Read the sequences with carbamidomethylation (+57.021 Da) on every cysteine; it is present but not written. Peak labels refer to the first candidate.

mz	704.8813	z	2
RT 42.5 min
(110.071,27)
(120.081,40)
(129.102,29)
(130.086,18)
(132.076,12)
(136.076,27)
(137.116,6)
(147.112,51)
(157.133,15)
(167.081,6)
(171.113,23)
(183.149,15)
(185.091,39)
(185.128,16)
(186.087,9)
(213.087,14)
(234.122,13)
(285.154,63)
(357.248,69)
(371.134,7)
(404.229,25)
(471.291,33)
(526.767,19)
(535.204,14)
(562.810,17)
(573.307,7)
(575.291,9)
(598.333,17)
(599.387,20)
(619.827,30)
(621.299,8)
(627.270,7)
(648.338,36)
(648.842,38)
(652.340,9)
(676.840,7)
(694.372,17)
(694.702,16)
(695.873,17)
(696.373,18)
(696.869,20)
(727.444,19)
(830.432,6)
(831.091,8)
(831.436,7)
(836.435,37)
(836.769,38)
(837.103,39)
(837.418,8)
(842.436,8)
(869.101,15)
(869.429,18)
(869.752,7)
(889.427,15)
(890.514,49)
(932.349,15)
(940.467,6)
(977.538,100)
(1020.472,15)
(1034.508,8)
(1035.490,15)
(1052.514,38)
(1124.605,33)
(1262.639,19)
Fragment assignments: y1 +K (147.112) | y3 +PL (357.248) | y4 +N (471.291) | y5 +K (599.387) | y6 +Q (727.444) | y7 +Y (890.514) | y8 +S (977.538) | y9 +F (1124.605) | y9++ (562.810) | y10++ +N (619.827) | y11++ +G (648.338) | b2 +LG (171.113) | b3 +N (285.154) | b9 (1052.514) | b10++ +P (575.291) | b11 +L (1262.639) | y1-H2O (129.102) | y1-NH3 (130.086) | b9-H2O (1034.508) | b9-NH3 (1035.490) | p-H2O++ (695.873) | p-NH3++ (696.373) | imm(F) (120.081) | imm(Y) (136.076) | y11++ isotope (648.842) | p-NH3++ isotope (696.869)
Rank 1: LGNFSYQKNPLK - confident
Formula: C65H101N17O18 | Bond coverage: 11 of 11 | Source protein: Pseudouridylate synthase 7 homolog (PUS7, Q96PZ0) | Position in protein: 325-336 | Taxon: Homo sapiens

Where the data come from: Source organism: Homo sapiens. Proteolysis: trypsin. Fragmentation was carried out by HCD.